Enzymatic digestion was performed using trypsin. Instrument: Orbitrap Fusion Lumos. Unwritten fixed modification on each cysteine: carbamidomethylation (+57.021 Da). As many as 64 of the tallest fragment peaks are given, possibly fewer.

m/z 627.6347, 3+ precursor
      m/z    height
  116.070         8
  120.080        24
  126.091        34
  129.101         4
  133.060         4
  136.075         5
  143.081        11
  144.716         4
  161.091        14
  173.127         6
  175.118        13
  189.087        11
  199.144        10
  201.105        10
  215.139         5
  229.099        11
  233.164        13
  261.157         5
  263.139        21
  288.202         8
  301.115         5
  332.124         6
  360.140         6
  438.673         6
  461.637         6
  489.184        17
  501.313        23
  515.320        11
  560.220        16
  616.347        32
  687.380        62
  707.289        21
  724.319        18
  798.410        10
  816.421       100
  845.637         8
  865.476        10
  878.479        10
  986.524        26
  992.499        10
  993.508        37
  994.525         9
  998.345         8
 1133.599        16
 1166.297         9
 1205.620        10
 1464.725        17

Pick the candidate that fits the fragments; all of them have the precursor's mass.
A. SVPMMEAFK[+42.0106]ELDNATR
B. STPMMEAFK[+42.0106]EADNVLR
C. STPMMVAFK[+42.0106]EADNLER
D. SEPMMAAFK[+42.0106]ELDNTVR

B.

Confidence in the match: 90%
Identified fragments:
120.080	F immonium
126.091	K(ac)-17 immonium
161.091	a2
175.118	y1
189.087	b2
201.105	internal PM-28
229.099	internal PM
288.202	y2
301.115	internal ADN
360.140	internal PMM
489.184	internal PMME
501.313	y4
560.220	internal PMMEA
616.347	y5
687.380	y6
707.289	internal PMMEAF
798.410	y7-18
816.421	y7
986.524	y8
1133.599	y9
1464.725	y12